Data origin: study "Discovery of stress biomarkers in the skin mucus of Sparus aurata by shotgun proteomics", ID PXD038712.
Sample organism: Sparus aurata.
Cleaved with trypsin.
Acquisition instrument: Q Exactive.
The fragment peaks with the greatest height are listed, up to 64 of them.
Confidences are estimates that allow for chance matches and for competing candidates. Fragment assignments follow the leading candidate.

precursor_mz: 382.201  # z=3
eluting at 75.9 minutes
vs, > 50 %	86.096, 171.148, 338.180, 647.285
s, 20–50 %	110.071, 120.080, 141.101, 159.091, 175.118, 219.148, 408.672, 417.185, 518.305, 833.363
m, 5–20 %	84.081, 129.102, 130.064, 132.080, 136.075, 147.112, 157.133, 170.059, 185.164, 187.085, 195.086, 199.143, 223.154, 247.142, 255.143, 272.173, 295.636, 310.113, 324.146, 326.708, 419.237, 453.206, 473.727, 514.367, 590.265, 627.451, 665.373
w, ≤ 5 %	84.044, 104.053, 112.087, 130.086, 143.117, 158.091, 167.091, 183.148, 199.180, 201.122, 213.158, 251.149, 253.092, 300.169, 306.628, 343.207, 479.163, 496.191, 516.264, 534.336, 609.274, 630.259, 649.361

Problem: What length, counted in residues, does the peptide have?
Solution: 9 amino acid residues.

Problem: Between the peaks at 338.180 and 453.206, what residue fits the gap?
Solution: A gap of 115.026 fits aspartate (D), residue mass 115.027.

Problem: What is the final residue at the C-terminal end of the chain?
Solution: Arginine [R].

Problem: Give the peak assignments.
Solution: {"175.12": "y1 +R", "338.18": "y2 +Y", "453.21": "y3 +D", "590.27": "y4 +H", "295.64": "y4++", "647.29": "y5 +G", "324.15": "y5++", "833.36": "y6 +W", "417.19": "y6++", "473.73": "y7++ +L", "199.14": "b2 +VV", "158.09": "y1-NH3", "630.26": "y5-NH3", "408.67": "y6-NH3++", "171.15": "a2", "167.09": "GH-CO internal", "185.16": "VL-CO internal", "195.09": "GH internal", "213.16": "VL internal", "253.09": "HD internal", "272.17": "LW-CO internal", "300.17": "LW internal", "310.11": "GHD internal", "496.19": "WGHD internal", "86.10": "imm. L/I", "110.07": "imm. H", "112.09": "imm. R-NH3", "136.08": "imm. Y", "159.09": "imm. W"}

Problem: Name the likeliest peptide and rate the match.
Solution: VVLWGHDYR 99%

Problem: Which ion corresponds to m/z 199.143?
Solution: It is b2 at m/z 199.143: the first 2 residues (VV), charge 1+.

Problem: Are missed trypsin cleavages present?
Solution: None were missed.

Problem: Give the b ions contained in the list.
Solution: b2.

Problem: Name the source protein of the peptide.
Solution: EMAP like 2 (EML2, A0A671WED7), residues 468 to 476.